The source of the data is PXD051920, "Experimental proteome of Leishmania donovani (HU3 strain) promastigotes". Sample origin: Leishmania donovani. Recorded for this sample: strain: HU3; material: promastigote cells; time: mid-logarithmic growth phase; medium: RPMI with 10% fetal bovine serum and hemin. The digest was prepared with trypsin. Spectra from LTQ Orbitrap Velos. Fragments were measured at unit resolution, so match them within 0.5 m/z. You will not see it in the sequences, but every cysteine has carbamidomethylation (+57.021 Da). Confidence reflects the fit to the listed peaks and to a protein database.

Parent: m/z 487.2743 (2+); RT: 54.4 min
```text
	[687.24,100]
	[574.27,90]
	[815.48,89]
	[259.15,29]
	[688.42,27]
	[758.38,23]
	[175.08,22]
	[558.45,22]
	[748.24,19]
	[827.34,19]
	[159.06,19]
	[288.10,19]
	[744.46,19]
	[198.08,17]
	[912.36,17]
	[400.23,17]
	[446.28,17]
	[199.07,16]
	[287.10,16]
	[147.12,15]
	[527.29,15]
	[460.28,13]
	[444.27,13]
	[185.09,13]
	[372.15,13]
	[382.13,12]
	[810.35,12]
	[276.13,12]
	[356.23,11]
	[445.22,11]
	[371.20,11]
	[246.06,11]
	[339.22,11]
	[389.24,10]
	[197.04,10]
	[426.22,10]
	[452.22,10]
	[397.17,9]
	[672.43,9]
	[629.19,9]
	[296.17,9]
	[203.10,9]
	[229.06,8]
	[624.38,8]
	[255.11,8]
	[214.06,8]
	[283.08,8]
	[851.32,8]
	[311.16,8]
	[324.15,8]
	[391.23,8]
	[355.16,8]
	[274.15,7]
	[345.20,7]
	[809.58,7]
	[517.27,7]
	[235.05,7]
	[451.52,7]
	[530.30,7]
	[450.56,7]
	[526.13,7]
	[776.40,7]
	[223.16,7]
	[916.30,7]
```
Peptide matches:
* ASGALNDVVK: almost certain
Modified residues: none | Formula: C41H72N12O15 | Calculated monoisotopic mass: 972.5240 Da | Precursor mass error: +10.3 ppm | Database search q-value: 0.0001 | Neutral mass: 972.534 Da | Residues the ladder does not order: A1-S2
Peaks accounted for:
687.24 → y6
574.27 → y5
815.48 → y8
259.15 → a4
688.42 → y6 13C
758.38 → y7
827.34 → b9
159.06 → b2
198.08 → b3-H2O
400.23 → b5
287.10 → b4
147.12 → y1
460.28 → y4
382.13 → b5-H2O
810.35 → b9-NH3
246.06 → y2
629.19 → b7
345.20 → y3